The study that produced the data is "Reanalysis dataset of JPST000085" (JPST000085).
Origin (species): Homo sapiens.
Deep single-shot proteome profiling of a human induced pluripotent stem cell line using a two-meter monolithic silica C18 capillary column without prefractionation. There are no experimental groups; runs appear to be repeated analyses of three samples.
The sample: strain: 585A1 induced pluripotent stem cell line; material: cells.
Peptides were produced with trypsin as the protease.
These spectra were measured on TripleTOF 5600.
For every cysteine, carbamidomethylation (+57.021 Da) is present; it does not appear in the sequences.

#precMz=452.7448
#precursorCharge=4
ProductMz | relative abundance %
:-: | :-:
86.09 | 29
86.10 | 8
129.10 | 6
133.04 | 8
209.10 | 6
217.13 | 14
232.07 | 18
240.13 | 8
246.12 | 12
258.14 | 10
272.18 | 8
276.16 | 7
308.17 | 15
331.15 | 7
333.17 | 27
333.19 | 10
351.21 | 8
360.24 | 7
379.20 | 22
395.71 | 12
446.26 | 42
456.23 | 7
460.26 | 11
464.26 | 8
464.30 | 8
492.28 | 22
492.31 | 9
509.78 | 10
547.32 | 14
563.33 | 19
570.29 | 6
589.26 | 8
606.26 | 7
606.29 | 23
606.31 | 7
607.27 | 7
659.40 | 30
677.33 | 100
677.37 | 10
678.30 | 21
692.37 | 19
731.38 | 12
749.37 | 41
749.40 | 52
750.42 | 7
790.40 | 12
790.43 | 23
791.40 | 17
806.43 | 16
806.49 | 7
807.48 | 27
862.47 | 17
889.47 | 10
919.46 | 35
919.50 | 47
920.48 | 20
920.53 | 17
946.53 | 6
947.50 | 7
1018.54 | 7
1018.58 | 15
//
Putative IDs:
#1 VAHALAEGLGVIACIGEK [99%]
Calculated mass: 1806.9662 Da; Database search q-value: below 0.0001; Precursor neutral mass: 1806.950 Da
Assigned peaks: 677.33 [y6] | 749.40 [b8] | 919.50 [b10] | 446.26 [y4] | 333.17 [y3] | 790.43 [y7] | 606.29 [y5] | 379.20 [b4] | 563.33 [b6] | 692.37 [b7] | 232.07 [internal AC] | 862.47 [b9] | 308.17 [b3] | 1018.58 [b11] | 395.71 [y7++] | 731.38 [b8-H2O] | 460.26 [b10++] | 258.14 [y2-H2O] | 509.78 [b11++] | 889.47 [y8] | 86.10 [immonium L/I] | 351.21 [a4] | 589.26 [y5-NH3] | 276.16 [y2]